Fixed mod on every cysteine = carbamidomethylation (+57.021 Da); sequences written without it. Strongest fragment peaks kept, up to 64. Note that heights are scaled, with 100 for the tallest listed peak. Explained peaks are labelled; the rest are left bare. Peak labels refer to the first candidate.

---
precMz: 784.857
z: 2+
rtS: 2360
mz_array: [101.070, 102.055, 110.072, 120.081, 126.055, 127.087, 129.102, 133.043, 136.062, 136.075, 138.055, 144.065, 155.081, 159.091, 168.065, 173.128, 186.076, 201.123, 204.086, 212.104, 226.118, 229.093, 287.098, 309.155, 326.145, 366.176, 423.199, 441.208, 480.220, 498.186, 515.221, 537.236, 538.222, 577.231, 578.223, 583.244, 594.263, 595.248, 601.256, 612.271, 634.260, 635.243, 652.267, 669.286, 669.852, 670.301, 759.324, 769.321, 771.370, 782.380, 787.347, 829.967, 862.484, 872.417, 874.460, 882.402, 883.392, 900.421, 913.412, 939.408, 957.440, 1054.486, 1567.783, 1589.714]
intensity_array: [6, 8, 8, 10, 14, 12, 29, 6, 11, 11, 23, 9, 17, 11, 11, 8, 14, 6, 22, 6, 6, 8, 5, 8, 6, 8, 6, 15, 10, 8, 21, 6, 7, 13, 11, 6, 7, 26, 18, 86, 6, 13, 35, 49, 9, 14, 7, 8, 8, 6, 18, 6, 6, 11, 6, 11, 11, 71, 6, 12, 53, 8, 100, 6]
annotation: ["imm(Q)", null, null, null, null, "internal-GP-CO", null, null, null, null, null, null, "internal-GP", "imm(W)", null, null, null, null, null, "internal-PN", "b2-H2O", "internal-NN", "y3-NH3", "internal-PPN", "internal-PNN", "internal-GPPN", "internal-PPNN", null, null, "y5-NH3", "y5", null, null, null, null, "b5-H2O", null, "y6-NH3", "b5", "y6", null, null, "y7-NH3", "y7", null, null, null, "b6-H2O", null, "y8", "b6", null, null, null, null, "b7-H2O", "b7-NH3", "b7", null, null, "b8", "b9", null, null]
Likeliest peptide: KDQNDWIGPPNNNG
Est. probability: 90%
Elemental formula: C66H97N21O24; Calculated monoisotopic mass: 1567.7015 Da; Share of listed intensity explained: 53%; Cleavages seen: 5 of 13; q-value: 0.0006; Measured neutral mass: 1567.699 Da; Order not fixed by the main ion series: K1-D5, P10-G14

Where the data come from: The sample under study is from Mus musculus. Conditions of this sample: extract: 80% acetonitrile supernatant, HLB solid phase extraction, reduced and alkylated peptides. No protease was used to prepare these peptides. For these measurements the instrument was Q Exactive.